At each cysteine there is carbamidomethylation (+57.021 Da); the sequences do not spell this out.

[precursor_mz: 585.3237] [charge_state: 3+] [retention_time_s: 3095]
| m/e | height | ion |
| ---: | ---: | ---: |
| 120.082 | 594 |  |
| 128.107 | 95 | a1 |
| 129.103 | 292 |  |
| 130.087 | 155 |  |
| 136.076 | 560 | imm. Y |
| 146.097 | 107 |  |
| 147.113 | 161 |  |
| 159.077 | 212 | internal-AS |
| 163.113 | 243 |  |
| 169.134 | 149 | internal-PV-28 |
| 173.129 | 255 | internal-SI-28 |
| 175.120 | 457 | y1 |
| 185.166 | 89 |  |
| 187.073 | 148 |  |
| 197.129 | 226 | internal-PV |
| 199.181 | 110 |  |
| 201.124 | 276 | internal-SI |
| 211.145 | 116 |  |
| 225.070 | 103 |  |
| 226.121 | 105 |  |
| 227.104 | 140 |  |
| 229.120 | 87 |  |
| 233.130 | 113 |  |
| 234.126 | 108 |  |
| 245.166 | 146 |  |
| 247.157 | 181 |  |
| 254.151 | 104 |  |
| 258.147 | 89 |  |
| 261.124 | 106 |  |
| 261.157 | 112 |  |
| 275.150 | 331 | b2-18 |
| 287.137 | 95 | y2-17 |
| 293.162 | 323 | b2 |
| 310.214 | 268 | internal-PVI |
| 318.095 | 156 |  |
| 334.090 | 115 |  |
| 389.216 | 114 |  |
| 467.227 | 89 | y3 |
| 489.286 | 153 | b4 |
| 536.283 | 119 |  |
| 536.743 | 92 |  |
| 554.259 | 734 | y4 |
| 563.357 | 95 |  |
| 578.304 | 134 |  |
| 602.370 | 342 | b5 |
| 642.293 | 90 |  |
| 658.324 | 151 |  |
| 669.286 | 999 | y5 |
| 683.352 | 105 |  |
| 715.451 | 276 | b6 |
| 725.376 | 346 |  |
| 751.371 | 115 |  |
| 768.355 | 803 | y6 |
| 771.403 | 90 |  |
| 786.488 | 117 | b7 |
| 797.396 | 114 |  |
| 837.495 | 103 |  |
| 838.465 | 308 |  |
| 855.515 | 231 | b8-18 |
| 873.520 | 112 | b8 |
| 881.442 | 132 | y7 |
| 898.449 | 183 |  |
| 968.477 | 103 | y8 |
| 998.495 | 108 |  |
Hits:
1. [+42.0106]-LHPVILASIVDSYER, probability 0.80

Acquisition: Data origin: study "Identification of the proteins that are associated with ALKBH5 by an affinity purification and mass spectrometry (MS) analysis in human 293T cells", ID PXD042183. The specimen is from Homo sapiens. The sample: strain: HEK293T; material: nuclear extract; genotype: overexpression of HA-tagged ALKBH5; treatment: anti-HA affinity purification (bait HA-ALKBH5); medium: DMEM with 10% fetal bovine serum; extract: anti-HA immunoprecipitate, in-gel. Peptides were produced with trypsin as the protease. Acquisition details: instrument Q Exactive, fragmentation HCD.